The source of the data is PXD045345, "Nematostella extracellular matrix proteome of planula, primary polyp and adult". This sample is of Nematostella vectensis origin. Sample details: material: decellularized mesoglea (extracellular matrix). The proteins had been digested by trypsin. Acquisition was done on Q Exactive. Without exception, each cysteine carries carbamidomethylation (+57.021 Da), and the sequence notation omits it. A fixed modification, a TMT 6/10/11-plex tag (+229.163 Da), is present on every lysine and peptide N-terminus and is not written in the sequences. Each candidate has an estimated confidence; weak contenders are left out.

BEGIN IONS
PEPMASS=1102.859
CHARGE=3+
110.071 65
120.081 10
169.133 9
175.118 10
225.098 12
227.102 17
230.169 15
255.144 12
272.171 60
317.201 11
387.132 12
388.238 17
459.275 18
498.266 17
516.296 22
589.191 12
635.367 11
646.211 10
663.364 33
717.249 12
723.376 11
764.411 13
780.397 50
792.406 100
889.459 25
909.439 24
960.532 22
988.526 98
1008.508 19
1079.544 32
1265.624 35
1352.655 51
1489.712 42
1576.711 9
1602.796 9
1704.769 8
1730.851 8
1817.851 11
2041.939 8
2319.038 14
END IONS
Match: SAAGFEPVPECSDGAIHSWAVEGPQPEPR (0.99)
Calculated monoisotopic mass: 3305.5614 Da; Share of listed intensity explained: 98%; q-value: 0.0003; Protein: Desmoglein-1 (DSG1, Q02413); Protein's organism: Homo sapiens; Stretches of unproven order: P9-D13, G14-A15, P24-Q25, P26-E27
Annotation: 110.071 (H immonium) | 120.081 (F immonium) | 175.118 (y1+) | 225.098 (internal HS) | 227.102 (internal EP) | 230.169 (tag ion) | 255.144 (y2-NH3+) | 272.171 (y2+) | 317.201 (b1+) | 387.132 (internal PEC) | 388.238 (b2+) | 459.275 (b3+) | 498.266 (y4+) | 516.296 (b4+) | 589.191 (internal PECSD) | 635.367 (a5+) | 646.211 (internal PECSDG) | 663.364 (b5+) | 723.376 (y6+) | 764.411 (a6+) | 780.397 (y7+) | 792.406 (b6+) | 889.459 (b7+) | 909.439 (y8+) | 960.532 (a8+) | 988.526 (b8+) | 1008.508 (y9+) | 1079.544 (y10+) | 1265.624 (y11+) | 1352.655 (y12+) | 1489.712 (y13+) | 1576.711 (b13+) | 1602.796 (y14+) | 1704.769 (b15+) | 1730.851 (y16+) | 1817.851 (b16+) | 2041.939 (b18+) | 2319.038 (y21+)